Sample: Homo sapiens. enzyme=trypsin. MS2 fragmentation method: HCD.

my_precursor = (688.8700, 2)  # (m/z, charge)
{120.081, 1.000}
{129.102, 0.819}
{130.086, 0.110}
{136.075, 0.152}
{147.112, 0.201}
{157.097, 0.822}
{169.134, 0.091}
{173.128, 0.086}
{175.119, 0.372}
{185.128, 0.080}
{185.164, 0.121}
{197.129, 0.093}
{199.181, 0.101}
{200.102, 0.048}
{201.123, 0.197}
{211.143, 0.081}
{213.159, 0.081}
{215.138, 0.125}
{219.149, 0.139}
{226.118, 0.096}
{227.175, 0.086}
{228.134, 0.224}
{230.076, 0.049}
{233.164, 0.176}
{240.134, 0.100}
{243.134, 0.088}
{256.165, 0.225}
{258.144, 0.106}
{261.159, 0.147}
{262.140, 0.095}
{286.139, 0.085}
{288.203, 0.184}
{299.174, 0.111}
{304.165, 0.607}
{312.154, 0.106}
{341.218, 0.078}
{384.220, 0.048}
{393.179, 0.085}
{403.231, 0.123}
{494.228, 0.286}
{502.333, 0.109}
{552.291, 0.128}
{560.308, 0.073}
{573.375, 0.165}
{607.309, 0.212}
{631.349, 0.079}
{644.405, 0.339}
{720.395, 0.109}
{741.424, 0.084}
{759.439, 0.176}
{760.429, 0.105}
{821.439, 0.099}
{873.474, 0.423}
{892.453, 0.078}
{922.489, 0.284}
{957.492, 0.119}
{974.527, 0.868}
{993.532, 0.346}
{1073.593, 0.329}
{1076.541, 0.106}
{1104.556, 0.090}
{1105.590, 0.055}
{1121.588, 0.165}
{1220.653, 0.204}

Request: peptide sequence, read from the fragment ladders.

Precursor m/z 688.8700, charge 2+, neutral mass 1375.725 Da.

Here is the y series, read from the C-terminus and starting from water plus a proton (19.018):
y1 147.112: +128.094 = K
y2 262.140: +115.028 = D
y3 393.179: +131.039 = M
y4 494.228: +101.049 = T
y5 607.309: +113.081 = L/I
y6 720.395: +113.086 = L/I
y7 821.439: +101.044 = T
y8 922.489: +101.050 = T
y9 993.532: +71.043 = A
y10 1121.588: +128.056 = Q
y11 1220.653: +99.065 = V
Delta mass, final y ion to intact peptide (MH+): 156.08 = a gap that could be G + V

b series, N-terminal residue first, counted from a proton (1.007):
b(n) 157.097: +156.090 = a gap that could be R, or G + V
b(n) 256.165: +99.068 = V
b(n) 384.220: +128.055 = Q

From these steps alone: <gap 156.090>VQATTLLTMDK. Each L may be isoleucine.

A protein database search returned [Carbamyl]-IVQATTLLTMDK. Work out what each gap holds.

[Carbamyl]-I weighs 156.090, for the gap of 156.090.
Peptide mass: 1375.738 Da (calculated).

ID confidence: 99%
Matched peaks: 147.112 -> y1; 262.140 -> y2; 393.179 -> y3; 494.228 -> y4; 607.309 -> y5; 720.395 -> y6; 821.439 -> y7; 922.489 -> y8; 993.532 -> y9; 1121.588 -> y10; 1220.653 -> y11; 157.097 -> b1; 256.165 -> b2; 384.220 -> b3; 130.086 -> y1-17; 1104.556 -> y10-17; 552.291 -> y10-18^2; 129.102 -> a1